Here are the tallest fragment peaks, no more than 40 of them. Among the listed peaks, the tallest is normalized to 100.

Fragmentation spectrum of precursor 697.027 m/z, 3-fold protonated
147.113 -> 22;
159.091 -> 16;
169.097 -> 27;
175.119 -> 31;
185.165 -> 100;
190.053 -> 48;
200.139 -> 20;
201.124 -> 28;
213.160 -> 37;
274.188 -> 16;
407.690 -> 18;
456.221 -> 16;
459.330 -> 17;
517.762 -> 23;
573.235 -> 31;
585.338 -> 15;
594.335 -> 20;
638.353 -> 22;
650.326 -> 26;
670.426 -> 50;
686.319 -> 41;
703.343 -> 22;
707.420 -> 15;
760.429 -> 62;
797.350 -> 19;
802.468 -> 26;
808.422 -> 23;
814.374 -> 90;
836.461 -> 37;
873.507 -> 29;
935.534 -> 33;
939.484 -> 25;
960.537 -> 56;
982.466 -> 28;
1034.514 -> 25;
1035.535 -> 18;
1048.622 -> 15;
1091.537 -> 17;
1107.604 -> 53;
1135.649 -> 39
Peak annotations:
147.113 y1+
459.330 y4+
802.468 y7+
873.507 y8+
960.537 y9+
1107.604 y10+
638.353 y12++
573.235 b5+
686.319 b6+
814.374 b7+
407.690 b7++
456.221 b8++
982.466 b9+
797.350 b7-NH3+
169.097 int. PA
200.139 int. AK
Candidate sequences:
- [Gln->pyro-Glu]-QMSKDIQPAFSADDIAKIK [99%]
Theoretical neutral mass: 2088.0561 Da
Share of listed intensity explained: 41%
Bond coverage: 10 of 18
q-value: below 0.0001
Source protein: DNA replication licensing factor MCM3 (Mcm3, P25206)
Location: 267-285
Order not fixed by the main ion series: Q1-D5, D13-I15, A16-I18

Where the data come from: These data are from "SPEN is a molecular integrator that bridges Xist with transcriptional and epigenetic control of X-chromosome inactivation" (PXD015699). organism=Mus musculus. Recorded for this sample: material: nuclear extract; extract: GFP-trap immunoprecipitate. Enzymatic digestion was performed using trypsin. MS instrument: Q Exactive HF-X | fragmentation: HCD.